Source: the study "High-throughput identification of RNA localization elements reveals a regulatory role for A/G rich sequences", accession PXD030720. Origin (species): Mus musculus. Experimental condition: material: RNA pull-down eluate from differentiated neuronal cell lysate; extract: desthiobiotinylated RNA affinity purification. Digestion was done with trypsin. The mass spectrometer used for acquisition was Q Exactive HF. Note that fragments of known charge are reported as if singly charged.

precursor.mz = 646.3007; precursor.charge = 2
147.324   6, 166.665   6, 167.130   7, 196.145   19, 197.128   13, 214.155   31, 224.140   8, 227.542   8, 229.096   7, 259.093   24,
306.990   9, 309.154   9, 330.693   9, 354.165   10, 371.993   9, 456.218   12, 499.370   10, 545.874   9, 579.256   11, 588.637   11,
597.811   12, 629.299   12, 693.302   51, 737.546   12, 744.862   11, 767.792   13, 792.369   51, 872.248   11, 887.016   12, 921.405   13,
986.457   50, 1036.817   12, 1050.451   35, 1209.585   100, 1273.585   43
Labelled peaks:
ion	m/z
y4+	579.256
y5+ +N	693.302
y6+ +V	792.369
y7+ +E	921.405
y8+ +E	1050.451
y5-CH4SO+	629.299
y8-CH4SO+	986.457
b2-H2O+	224.140
b3-NH3+	354.165
a2+	214.155
Call: QIEEVNEQM(ox)R
Assignment confidence: near certain, 99%
Elemental formula: C51H86N16O21S | Share of listed intensity explained: 41% | Bond coverage: 5 of 9 | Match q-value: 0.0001 | From protein: DnaJ homolog subfamily C member 2 (Dnajc2, P54103) | Position in protein: 414-423 | Species: Mus musculus | Order taken from the database: Q1-I2, E7-R10